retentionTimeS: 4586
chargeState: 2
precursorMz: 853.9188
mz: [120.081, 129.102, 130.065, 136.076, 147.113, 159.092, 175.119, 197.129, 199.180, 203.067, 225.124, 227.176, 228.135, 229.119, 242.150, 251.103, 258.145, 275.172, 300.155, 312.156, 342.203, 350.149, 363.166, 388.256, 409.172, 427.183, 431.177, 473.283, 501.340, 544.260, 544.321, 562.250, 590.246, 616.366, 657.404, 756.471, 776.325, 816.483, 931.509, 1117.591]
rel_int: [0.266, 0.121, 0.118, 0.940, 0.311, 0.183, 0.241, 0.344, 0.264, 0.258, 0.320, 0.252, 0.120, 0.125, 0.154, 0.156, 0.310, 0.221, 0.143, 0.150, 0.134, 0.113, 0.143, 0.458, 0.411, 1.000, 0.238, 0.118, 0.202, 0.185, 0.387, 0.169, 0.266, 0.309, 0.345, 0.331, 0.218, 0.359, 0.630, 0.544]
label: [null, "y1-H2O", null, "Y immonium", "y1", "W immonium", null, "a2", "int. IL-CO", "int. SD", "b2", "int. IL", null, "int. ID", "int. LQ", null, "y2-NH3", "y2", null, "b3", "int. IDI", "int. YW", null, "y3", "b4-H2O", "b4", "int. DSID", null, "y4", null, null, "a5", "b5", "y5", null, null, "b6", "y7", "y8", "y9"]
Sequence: [Gln->pyro-Glu]-QISDYWDSIDILQK
Est. probability: 0.99
Molecular formula: C78H115N17O26; Matched intensity: 78%; Protein match: Isoleucine--tRNA ligase (ileS, A0A857DG91); Measured neutral mass: 1705.823 Da; Order not fixed by the main ion series: Q1-I2, S8-I9

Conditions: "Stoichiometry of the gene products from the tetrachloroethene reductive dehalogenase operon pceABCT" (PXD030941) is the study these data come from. Sample organism: Dehalobacter restrictus. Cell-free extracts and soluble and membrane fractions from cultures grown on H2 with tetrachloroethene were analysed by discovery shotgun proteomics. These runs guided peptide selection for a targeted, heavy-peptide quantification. Proteins were proteolysed with trypsin. Instrument: Orbitrap Exploris 480 (fragmentation by HCD).